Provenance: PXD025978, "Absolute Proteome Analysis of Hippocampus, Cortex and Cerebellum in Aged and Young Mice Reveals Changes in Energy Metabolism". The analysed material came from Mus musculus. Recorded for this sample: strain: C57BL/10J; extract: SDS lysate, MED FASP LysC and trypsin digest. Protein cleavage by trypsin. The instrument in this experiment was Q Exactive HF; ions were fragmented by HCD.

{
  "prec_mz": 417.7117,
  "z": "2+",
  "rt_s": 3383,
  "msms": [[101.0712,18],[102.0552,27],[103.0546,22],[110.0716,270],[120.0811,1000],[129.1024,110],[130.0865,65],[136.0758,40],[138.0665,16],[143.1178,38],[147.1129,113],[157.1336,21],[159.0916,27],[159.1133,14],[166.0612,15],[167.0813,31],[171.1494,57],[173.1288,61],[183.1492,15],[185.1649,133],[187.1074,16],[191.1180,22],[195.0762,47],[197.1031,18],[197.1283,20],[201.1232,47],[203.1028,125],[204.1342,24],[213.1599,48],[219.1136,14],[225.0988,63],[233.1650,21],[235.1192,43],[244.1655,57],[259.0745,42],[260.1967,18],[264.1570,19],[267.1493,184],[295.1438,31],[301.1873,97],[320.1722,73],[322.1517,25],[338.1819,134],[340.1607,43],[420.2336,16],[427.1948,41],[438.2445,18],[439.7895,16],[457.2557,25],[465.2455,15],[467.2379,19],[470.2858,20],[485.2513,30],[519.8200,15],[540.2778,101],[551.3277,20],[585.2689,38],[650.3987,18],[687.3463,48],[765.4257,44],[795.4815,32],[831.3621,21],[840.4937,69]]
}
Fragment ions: y2 = 203.1028; y3 = 340.1607; y4 = 427.1948; y5 = 540.2778; y6 = 687.3463; b2 = 295.1438; y3-H2O = 322.1517; a2 = 267.1493; internal LS-CO = 173.1288; internal SH-CO = 197.1031; internal LS = 201.1232; internal SH = 225.0988; internal HP = 235.1192; internal LSH-H2O = 320.1722; internal LSH = 338.1819; internal FLSH = 485.2513; imm. H = 110.0716; imm. F = 120.0811
Potential peptides:
1. FFLSHPS (prob. 80%)
Precursor neutral mass: 833.409 Da